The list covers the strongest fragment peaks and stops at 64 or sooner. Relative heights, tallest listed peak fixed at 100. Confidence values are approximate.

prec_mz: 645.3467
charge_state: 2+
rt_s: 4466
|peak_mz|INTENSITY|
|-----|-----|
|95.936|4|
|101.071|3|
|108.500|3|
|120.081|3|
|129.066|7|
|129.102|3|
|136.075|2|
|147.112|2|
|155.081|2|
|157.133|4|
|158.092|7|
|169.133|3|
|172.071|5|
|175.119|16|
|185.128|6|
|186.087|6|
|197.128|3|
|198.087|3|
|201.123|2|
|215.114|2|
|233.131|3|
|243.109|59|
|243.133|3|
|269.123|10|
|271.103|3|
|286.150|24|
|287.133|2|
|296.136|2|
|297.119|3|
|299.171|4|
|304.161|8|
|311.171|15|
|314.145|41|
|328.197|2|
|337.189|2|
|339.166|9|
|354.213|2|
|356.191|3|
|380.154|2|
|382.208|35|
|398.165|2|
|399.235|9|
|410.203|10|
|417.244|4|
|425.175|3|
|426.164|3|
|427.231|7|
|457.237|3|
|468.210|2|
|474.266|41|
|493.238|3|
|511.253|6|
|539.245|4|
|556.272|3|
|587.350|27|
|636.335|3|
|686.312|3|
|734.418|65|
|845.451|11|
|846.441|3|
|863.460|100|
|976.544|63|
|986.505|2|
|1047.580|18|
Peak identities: y1 +R at 175.119, y2 +E at 304.161, y3 +L at 417.244, y4 +G at 474.266, y5 +L at 587.350, y6 +F at 734.418, y7 +E at 863.460, y8 +L at 976.544, y9 +A at 1047.580, b2 +AG at 129.066, b3 +N at 243.109, b4 +A at 314.145, b5 +L at 427.231, b6 +E at 556.272, y1-NH3 at 158.092, y2-H2O at 286.150, y2-NH3 at 287.133, y3-H2O at 399.235, y4-NH3 at 457.237, y7-H2O at 845.451, y7-NH3 at 846.441, b4-H2O at 296.136, b4-NH3 at 297.119, b5-NH3 at 410.203, b6-NH3 at 539.245, b7-NH3 at 686.312, a2 at 101.071, a3 at 215.114, precursor-H2O 2+ at 636.335, int(AL-CO) at 157.133, int(GN) at 172.071, int(AL) at 185.128, int(NA) at 186.087, int(LE) at 243.133, int(NAL) at 299.171, int(GNAL) at 356.191, immonium F at 120.081
Best hit: AGNALEFLGLER (99%)
Mods: none
Molecular formula: C57H92N16O18
Theoretical neutral mass: 1288.6776 Da
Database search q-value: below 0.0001
From protein: 2-amino-3-carboxymuconate-6-semialdehyde decarboxylase (ACMSD, Q0II68)
Measured neutral mass: 1288.679 Da

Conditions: Taxon: Bos taurus. Recorded for this sample: strain: German Holstein; material: kidney cortex and medulla; medium: total mixed ration, 15% crude protein. Digested with trypsin. Acquisition was done on Q Exactive HF.